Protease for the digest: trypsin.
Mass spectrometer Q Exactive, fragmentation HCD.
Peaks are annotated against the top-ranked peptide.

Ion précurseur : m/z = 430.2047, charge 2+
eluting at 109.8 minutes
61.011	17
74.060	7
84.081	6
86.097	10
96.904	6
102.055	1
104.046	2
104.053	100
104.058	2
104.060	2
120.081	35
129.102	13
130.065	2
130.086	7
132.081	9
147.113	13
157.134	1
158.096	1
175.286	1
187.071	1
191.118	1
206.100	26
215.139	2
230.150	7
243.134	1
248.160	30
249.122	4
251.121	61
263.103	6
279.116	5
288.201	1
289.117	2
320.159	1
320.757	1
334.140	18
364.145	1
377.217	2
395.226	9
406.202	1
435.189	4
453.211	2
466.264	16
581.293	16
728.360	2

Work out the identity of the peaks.
147.113 is y1 | 248.160 is y2 | 395.226 is y3 | 466.264 is y4 | 581.293 is y5 | 728.360 is y6 | 279.116 is b2 | 129.102 is y1-18 | 130.086 is y1-17 | 230.150 is y2-18 | 377.217 is y3-18 | 251.121 is a2 | 187.071 is DA internal | 249.122 is FT internal | 263.103 is FD internal | 320.159 is AFT internal | 334.140 is FDA internal | 435.189 is DAFT internal | 74.060 is imm T | 84.081 is imm K-17 | 104.053 is imm M | 120.081 is imm F

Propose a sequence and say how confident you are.
MFDAFTK [confident, 99%]

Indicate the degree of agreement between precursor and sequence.
By calculation the m/z is 430.2046, which means an error of +0.3 ppm.

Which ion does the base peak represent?
m/z 104.053 is imm M: the immonium ion of methionine.

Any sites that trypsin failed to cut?
No.